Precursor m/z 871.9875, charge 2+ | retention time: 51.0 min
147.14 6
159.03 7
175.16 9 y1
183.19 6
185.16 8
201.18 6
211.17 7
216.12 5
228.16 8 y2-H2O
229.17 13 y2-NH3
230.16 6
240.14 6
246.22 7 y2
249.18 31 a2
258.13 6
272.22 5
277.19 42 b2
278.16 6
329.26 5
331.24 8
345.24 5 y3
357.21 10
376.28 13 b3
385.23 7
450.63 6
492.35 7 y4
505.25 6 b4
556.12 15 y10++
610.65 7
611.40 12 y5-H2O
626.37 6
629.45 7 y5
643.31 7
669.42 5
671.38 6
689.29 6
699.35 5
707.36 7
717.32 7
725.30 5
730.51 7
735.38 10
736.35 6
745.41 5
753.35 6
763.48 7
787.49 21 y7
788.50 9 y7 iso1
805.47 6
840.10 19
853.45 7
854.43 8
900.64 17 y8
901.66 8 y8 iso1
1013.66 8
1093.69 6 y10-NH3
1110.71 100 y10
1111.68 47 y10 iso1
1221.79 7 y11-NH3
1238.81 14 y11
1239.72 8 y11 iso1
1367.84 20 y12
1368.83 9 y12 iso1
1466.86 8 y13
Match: YLVEQPILGTHFVAR
How sure: 99%
Alternatives: none
Mods: none | Formula: C82H127N21O21 | Theoretical neutral mass: 1741.9515 Da | Matched intensity: 63% | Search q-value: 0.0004 | Protein: REH2 DRSM domain-containing protein (Tb03.26J7.370, Q580M1) | Position in protein: 1173-1187 | Residues whose order the peaks leave open: Y1-L2, P6-I7, G9-T10

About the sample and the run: Sample source (organism): Trypanosoma brucei. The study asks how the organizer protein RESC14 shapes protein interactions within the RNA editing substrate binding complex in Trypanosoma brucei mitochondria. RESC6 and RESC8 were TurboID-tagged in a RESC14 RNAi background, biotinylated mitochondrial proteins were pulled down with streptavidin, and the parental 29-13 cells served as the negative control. Recorded for this sample: strain: procyclic form 29-13; material: mitochondrial extract; extract: streptavidin pulldown of biotinylated proteins; genotype: RESC8-TurboID, RESC14 RNAi. The digestion used trypsin. Instrument: Orbitrap Fusion Lumos, HCD. Low-resolution MS/MS; allow 0.5 m/z on fragment masses.